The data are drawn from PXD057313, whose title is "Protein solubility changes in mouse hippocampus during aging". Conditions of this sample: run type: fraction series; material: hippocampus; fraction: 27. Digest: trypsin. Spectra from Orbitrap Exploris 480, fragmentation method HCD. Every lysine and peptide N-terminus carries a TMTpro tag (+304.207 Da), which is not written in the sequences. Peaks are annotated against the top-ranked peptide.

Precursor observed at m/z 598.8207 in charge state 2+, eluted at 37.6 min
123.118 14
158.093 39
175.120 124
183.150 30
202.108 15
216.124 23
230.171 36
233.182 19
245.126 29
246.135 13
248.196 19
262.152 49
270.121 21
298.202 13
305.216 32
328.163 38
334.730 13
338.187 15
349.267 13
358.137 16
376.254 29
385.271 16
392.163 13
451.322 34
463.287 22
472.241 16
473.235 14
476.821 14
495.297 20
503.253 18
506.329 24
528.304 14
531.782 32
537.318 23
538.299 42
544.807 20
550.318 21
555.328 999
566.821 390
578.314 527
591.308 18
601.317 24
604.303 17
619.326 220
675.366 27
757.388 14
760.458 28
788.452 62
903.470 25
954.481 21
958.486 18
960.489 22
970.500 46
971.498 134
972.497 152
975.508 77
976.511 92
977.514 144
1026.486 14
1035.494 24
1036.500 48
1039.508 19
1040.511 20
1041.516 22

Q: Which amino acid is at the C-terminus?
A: Residue: arginine (R).

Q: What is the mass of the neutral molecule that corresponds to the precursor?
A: In daltons, 1195.627, from (m/z − 1.00728) × 2.

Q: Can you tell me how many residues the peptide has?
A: 8 amino acid residues.

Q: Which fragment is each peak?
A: 158.093 y_1-NH3, 175.120 y_1, 245.126 y_2-NH3, 262.152 y_2, 305.216 cleaved tag, 376.254 b_1, 392.163 y_3-NH3, 463.287 b_2, 550.318 a_3, 555.328 y_5-CH4SO, 566.821 prec-CH4SO++, 578.314 b_3, 601.317 y_5-H2O, 619.326 y_5, 675.366 b_4, 757.388 y_7-CH4SO, 760.458 a_5, 788.452 b_5

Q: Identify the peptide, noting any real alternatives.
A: ASDPLM[Oxidation]SR (99%)

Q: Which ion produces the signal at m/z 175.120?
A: m/z: 175.120 | Ion: y_1 | Description: the last residue (R), charge 1+

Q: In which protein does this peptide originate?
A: Rap guanine nucleotide exchange factor 2 (Rapgef2, Q8CHG7), residues 97 to 104.

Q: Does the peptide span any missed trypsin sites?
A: None present.